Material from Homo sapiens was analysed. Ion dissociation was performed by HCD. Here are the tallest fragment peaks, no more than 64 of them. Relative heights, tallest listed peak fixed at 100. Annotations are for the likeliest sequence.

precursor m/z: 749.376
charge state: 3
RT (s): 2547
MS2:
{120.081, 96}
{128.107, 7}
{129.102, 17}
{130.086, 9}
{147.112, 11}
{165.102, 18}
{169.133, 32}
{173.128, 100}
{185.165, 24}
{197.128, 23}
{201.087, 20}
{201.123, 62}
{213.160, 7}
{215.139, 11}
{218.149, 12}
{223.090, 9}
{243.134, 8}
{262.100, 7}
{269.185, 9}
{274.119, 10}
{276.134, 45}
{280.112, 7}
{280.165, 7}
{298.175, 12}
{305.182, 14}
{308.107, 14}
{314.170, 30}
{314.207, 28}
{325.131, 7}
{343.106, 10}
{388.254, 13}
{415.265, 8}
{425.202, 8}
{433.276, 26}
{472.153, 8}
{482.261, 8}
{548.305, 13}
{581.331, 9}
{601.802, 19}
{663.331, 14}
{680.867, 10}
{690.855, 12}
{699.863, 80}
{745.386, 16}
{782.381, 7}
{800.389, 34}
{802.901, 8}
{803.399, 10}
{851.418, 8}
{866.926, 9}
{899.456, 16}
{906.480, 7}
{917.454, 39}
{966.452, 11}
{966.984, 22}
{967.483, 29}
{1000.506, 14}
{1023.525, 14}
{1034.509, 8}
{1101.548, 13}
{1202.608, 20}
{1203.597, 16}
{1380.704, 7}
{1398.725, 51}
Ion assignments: 147.112 y(1); 305.182 y(3); 433.276 y(4); 548.305 y(5); 663.331 y(6); 800.389 y(7); 899.456 y(8); 1000.506 y(9); 1101.548 y(10); 1202.608 y(11); 601.802 y(11)++; 1398.725 y(13); 699.863 y(13)++; 308.107 b(2); 129.102 y(1)-H2O; 130.086 y(1)-NH3; 415.265 y(4)-H2O; 782.381 y(7)-H2O; 1380.704 y(13)-H2O; 690.855 y(13)-H2O++; 280.112 a(2); 280.165 int(PVT-H2O); 298.175 int(PVT); 314.170 int(AEI); 120.081 imm F
What it could be:
1. C[+57.0215]FQAEIVPVTTTVHDDKGTK (99%)
Mods: carbamidomethylation on C1; Chemical formula: C97H156N26O33S; Calculated mass: 2245.1049 Da; Backbone bonds with an ion: 12 of 19; From protein: 3-ketoacyl-CoA thiolase, peroxisomal (ACAA1, P09110); Protein positions: 218-237; Taxon: Homo sapiens; Observed mass: 2245.106 Da